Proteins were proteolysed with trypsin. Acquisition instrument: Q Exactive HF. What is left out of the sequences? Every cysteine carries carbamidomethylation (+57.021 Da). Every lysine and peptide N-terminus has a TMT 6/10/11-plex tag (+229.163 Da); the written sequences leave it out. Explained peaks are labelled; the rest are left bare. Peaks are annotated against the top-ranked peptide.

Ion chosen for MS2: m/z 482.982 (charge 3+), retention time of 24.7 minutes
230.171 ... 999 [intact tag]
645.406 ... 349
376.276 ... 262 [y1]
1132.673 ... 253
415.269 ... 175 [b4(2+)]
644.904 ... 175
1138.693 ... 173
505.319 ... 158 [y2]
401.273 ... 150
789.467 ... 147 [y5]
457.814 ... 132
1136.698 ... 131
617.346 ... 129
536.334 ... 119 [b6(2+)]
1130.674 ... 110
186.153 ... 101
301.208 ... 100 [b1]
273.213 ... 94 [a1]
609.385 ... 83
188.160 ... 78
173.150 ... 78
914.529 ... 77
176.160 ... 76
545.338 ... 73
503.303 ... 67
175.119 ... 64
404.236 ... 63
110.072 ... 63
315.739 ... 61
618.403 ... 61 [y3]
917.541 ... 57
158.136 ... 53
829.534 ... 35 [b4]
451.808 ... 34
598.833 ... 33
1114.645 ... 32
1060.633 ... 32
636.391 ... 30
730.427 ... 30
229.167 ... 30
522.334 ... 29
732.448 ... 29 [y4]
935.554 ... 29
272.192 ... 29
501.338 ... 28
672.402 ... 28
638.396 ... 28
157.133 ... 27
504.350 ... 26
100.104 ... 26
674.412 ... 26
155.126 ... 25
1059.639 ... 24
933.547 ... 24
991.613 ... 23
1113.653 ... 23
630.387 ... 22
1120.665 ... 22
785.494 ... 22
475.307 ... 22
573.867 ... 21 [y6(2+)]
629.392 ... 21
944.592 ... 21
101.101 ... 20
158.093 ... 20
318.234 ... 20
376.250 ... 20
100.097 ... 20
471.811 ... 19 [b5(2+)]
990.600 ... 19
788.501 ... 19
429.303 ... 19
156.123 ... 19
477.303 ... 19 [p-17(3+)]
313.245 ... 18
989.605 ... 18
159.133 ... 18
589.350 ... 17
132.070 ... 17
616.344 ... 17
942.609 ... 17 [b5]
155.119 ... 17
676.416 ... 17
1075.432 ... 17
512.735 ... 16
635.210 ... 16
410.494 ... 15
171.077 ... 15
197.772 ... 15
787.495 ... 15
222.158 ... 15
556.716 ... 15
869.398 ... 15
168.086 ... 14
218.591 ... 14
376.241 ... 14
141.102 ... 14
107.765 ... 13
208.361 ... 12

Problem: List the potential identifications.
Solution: AKGNLEK
Posterior probability: 99%
Close rivals: none close

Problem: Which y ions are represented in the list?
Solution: y1, y2, y3, y4, y5 and y6.